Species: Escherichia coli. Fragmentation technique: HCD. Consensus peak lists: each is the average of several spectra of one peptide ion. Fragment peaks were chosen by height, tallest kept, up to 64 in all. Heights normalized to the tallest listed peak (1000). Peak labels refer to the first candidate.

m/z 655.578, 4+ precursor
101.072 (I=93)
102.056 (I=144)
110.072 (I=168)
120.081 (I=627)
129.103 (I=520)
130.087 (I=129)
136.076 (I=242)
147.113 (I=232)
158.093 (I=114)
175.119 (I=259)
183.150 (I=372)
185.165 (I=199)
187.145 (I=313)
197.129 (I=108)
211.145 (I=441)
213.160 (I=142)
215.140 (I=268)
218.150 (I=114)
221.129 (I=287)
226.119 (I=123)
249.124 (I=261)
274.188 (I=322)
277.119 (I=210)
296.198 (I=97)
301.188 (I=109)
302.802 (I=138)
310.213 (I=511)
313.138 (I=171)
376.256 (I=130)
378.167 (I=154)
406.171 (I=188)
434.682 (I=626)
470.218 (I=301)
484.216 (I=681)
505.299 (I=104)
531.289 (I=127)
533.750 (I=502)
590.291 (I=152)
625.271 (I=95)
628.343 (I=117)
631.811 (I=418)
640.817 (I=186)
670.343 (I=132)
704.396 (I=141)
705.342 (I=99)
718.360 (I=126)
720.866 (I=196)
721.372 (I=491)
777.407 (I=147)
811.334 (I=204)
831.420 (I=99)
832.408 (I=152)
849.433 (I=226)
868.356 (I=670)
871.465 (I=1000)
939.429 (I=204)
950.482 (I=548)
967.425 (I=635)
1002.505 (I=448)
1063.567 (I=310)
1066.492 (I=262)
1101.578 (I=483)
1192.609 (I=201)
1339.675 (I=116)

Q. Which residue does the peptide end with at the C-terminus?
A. Lysine (K).

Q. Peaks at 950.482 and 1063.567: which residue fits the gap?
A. The gap is 113.085, which matches leucine or isoleucine (L/I), residue mass 113.084.

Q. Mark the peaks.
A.
y(1) +K: 147.113
y(3) +TK: 376.256
y(4) +E: 505.299
y(6) +SE: 721.372
y(7) +Q: 849.433
y(8) +T: 950.482
y(9) +L: 1063.567
y(10) +E: 1192.609
y(11) +F: 1339.675
y(11)^2: 670.343
y(12)^2 +T: 720.866
y(13)^2 +L: 777.407
b(5): 625.271
b(5)^2: 313.138
b(7) +AD: 811.334
b(7)^2: 406.171
b(8) +G: 868.356
b(8)^2: 434.682
b(9) +V: 967.425
b(9)^2: 484.216
b(10) +V: 1066.492
b(10)^2: 533.750
b(11)^2 +L: 590.291
b(12)^2 +T: 640.817
y(1)-H2O: 129.103
y(1)-NH3: 130.087
y(7)-H2O: 831.420
y(7)-NH3: 832.408
b(12)-H2O^2: 631.811
b(13)-H2O^2: 705.342
a(9): 939.429
internal-VL-CO: 185.165
internal-LT-CO: 187.145
internal-LT-H2O: 197.129
internal-VL: 213.160
internal-LT: 215.140
internal-TF-CO: 221.129
internal-TF: 249.124
internal-FE: 277.119
internal-TFE: 378.167
imm. Q: 101.072
imm. E: 102.056
imm. H: 110.072
imm. F: 120.081

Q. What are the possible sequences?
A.
- SHREDADGVVLTFELTQSEETKK: 99%

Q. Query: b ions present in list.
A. b5, b7, b8, b9, b10, b11 and b12.

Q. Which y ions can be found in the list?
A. y1, y3, y4, y6, y7, y8, y9, y10, y11, y12 and y13.